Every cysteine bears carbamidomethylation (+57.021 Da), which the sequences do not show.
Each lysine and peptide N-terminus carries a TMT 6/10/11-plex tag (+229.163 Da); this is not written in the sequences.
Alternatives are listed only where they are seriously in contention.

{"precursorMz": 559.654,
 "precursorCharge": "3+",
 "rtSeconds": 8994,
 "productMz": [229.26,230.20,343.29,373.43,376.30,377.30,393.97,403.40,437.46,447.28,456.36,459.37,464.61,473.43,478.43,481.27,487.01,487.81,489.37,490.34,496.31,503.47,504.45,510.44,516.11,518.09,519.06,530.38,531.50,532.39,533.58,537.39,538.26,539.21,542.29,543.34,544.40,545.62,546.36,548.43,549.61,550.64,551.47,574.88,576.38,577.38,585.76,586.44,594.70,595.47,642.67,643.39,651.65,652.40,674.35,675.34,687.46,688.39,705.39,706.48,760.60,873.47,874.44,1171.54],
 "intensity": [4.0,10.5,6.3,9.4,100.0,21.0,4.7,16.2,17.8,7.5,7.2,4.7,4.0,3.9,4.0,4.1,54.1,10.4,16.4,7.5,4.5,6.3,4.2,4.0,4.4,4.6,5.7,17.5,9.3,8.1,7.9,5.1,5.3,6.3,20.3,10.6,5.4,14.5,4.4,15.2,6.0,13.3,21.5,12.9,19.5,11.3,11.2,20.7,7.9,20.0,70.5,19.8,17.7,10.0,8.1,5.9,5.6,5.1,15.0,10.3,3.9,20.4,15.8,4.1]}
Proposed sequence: SDLEAQVESLK
Match probability: 0.99
Elemental formula: C67[13C]8H127N15[15N]2O25
Calculated mass: 1675.9398 Da
Matched intensity: 52%
Backbone bonds with an ion: 7 of 10
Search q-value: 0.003
Precursor neutral mass: 1675.940 Da
Order not shown by the fragments: S1-E4
Identified fragments:
- 373.43: b5^2+
- 376.30: y1
- 377.30: y1 iso1
- 437.46: b6^2+
- 487.01: b7^2+
- 489.37: y2
- 542.29: b8-H2O^2+
- 551.47: b8^2+
- 576.38: y3
- 585.76: b9-H2O^2+
- 642.67: b10-H2O^2+
- 651.65: b10^2+
- 674.35: b4
- 687.46: y4-H2O
- 705.39: y4
- 873.47: b6
- 1171.54: b9-NH3

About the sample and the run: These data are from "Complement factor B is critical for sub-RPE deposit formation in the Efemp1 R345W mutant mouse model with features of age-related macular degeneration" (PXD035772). Sample species: Mus musculus. The peptides result from digestion with trypsin. Fragmentation by CID; spectra measured on Orbitrap Fusion Lumos. Low-resolution MS/MS; allow 0.5 m/z on fragment masses.